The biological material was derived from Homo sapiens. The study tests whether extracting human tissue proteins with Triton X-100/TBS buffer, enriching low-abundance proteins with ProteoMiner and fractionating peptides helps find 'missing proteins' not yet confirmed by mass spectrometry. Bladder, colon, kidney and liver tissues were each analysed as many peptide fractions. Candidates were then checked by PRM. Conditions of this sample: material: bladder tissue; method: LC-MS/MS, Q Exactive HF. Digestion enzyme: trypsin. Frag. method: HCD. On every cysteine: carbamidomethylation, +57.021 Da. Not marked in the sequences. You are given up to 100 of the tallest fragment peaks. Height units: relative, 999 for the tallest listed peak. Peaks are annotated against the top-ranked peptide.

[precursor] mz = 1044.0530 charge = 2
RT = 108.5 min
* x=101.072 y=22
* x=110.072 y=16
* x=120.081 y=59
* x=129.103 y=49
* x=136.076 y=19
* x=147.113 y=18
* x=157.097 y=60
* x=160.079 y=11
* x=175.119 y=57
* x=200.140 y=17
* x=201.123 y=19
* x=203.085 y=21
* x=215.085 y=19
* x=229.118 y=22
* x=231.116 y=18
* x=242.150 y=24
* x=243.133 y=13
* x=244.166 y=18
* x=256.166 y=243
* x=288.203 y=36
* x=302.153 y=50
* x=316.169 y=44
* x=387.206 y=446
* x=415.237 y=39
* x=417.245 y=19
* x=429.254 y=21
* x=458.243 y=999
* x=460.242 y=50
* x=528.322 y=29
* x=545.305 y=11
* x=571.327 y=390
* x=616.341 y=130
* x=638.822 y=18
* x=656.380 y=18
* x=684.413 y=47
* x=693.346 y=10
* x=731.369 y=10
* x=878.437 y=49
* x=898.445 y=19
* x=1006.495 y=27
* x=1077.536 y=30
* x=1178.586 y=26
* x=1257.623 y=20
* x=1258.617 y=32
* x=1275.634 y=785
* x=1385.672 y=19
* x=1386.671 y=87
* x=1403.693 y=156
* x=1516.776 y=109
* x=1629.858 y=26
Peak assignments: 458.24: b4; 1275.63: y11; 387.21: b3; 571.33: b5; 256.17: b2; 1403.69: y12; 616.34: y5; 1516.78: y13; 1386.67: y12-NH3; 157.10: b1; 120.08: imm. F; 175.12: y1; 302.15: int. VMA; 129.10: a1; 878.44: y7; 684.41: b6; 316.17: int. MAL; 415.24: int. VMAL; 288.20: y2; 1258.62: y11-NH3; 1077.54: y9; 1006.50: y8; 1629.86: y14; 1178.59: y10; 242.15: int. LQ; 101.07: imm. Q; 203.09: int. MA; 429.25: int. MALL; 1257.62: y11-H2O; 1385.67: y12-H2O; 417.25: y3; 231.12: int. VM; 243.13: int. EL; 545.31: y4; 731.37: y6; 693.35: y12-H2O(2+)
Hits: {"(+43.01)-IVMALLQPTAQFDAQELR": 0.99}
Modified residues: carbamylation on the N-terminus | Chemical formula: C92H151N25O28S | Precursor mass error: +1.6 ppm